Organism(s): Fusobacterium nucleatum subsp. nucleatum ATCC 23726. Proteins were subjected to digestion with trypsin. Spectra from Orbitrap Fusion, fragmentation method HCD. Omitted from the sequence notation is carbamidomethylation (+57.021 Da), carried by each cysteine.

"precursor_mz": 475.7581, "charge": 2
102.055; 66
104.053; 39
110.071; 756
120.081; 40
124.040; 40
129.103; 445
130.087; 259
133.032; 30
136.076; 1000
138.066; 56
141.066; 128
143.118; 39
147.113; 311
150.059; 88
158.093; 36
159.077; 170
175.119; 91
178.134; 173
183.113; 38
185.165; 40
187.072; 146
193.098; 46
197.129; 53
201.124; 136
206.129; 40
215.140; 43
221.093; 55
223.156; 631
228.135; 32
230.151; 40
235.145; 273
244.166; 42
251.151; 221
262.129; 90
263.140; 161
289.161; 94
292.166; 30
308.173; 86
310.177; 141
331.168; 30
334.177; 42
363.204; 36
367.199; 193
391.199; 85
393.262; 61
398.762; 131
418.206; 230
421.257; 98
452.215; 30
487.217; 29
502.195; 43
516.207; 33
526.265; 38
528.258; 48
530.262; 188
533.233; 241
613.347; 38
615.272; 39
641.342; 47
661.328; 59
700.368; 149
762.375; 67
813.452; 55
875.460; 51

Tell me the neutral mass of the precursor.
It comes to 949.502 Da, via (m/z − 1.00728) × 2.

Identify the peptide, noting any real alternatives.
HIGIYGYK
Confidence: 99%
Not ruled out: none close

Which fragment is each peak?
immonium H = 110.071 | y(1)-H2O = 129.103 | y(1)-NH3 = 130.087 | immonium Y = 136.076 | y(1) = 147.113 | int YG-CO = 193.098 | int YG = 221.093 | a(2) = 223.156 | b(2) = 251.151 | y(2)-H2O = 292.166 | b(3) = 308.173 | y(2) = 310.177 | int GIY = 334.177 | y(3) = 367.199 | int GIYG = 391.199 | a(4) = 393.262 | b(4) = 421.257 | y(4) = 530.262 | a(6) = 613.347 | b(6) = 641.342 | y(6) = 700.368 | y(7) = 813.452
Looks chimeric with: GEVYVLTKDEGGR/3 at m/z 474.91, with y(1) = 175.119 | b(2) = 187.072 | y(3) = 289.161 | y(4) = 418.206 | y(5) = 533.233 | y(6) = 661.328 | y(7) = 762.375 | y(8) = 875.460